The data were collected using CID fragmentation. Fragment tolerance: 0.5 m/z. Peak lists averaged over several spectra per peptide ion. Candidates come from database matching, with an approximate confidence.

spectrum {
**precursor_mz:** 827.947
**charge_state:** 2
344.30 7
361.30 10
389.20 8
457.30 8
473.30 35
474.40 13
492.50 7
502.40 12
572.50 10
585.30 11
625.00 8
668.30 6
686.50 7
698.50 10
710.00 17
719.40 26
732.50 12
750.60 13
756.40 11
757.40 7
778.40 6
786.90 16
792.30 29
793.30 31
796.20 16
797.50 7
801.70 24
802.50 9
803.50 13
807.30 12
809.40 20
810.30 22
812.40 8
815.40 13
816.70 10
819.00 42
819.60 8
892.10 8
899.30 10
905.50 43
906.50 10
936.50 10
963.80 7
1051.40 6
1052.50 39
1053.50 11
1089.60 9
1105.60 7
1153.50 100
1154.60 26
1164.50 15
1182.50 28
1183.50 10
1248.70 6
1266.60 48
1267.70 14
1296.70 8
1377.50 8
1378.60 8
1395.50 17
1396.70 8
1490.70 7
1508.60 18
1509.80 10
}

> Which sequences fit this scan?
FAGLLTM(ox)ADFVNVIK
Conf.: very strong, 99%

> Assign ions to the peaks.
b4: 389.20
y4: 473.30
y4 iso1: 474.40
b6-H2O: 585.30
y13-H2O++: 710.00
y6: 719.40
prec-H2O++: 819.00
y8: 905.50
y8 iso1: 906.50
b9: 936.50
y9: 1052.50
y9 iso1: 1053.50
y10: 1153.50
y10 iso1: 1154.60
b11-H2O: 1164.50
b11: 1182.50
b11 iso1: 1183.50
y11-H2O: 1248.70
y11: 1266.60
y11 iso1: 1267.70
b12: 1296.70
b13: 1395.50
b13 iso1: 1396.70
b14: 1508.60

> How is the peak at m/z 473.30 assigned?
For m/z 473.30, the assignment is y4: the last 4 residues (NVIK), charge 1+.

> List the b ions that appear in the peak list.
b4, b9, b11, b12, b13 and b14.